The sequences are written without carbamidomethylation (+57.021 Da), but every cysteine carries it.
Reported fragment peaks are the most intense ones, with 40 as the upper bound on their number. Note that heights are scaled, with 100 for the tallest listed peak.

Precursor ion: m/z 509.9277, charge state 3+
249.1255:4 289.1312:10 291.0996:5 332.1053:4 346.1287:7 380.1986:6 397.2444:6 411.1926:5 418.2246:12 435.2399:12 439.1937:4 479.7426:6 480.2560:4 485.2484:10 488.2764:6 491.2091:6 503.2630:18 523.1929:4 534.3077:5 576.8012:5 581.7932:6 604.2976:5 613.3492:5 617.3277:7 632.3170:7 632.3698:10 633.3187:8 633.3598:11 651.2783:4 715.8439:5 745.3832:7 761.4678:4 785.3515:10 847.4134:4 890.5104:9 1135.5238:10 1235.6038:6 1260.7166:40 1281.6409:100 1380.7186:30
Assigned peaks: y3 +CKK at 435.2399, y4 +V at 534.3077, y7 +MKP at 890.5104, y8(2+) +D at 503.2630, y9(2+) +F at 576.8012, y10 +E at 1281.6409, y11 +V at 1380.7186, y10-H2O(2+) at 632.3170
Proposed sequence: FVEFDMKPVCKK
Confidence in the match: almost certain, 99%
Lower-ranked matches: none close
Modified residues: only the fixed ones; Monoisotopic mass: 1526.7625 Da; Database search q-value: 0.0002; Protein match: LIM and senescent cell antigen-like-containing domain protein 1 (LIMS1, P48059); Protein positions: 291-302; Organism: Homo sapiens; Precursor neutral mass: 1526.761 Da

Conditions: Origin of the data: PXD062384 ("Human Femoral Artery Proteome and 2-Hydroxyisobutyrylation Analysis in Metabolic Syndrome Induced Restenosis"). The material is from Homo sapiens. Proteolysis was carried out with trypsin. Data were collected on timsTOF Pro. Processing: isotope clusters collapsed and converted to charge 1; other peaks left as measured.